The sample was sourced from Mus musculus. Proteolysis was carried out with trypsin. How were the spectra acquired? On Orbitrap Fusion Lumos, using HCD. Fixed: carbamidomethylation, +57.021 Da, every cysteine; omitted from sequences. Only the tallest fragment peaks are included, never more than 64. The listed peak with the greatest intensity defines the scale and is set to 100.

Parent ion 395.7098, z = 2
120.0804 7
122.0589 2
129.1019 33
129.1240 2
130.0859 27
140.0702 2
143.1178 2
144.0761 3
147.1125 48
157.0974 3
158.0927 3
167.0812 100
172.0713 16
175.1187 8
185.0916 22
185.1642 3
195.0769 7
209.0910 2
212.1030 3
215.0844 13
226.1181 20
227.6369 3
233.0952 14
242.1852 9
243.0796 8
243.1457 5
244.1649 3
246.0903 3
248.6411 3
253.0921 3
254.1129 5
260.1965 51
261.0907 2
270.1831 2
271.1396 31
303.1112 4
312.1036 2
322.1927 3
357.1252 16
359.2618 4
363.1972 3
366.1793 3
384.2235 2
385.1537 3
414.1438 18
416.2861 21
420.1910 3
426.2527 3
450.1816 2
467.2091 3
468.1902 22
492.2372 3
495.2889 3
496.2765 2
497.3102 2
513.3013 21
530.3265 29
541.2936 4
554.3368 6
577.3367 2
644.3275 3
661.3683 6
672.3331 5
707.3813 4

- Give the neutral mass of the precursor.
  Evaluating 2 × (m/z − 1.00728) gives 789.405 Da.

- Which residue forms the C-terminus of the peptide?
  Residue: lysine (K).

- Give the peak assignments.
  147.1125 -> y1 +K, 260.1965 -> y2 +L, 359.2618 -> y3 +V, 416.2861 -> y4 +G, 530.3265 -> y5 +N, 661.3683 -> y6 +M, 261.0907 -> b2 +EM, 129.1019 -> y1-H2O, 130.0859 -> y1-NH3, 242.1852 -> y2-H2O, 513.3013 -> y5-NH3, 243.0796 -> b2-H2O, 357.1252 -> b3-H2O, 414.1438 -> b4-H2O, 233.0952 -> a2, 270.1831 -> int GVL, 271.1396 -> int NGV, 303.1112 -> int MNG, 384.2235 -> int NGVL

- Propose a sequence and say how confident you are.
  EMNGVLK, almost certain, 99%

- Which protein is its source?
  Malonyl-CoA decarboxylase, mitochondrial (Mlycd, Q99J39), residues 176 to 182.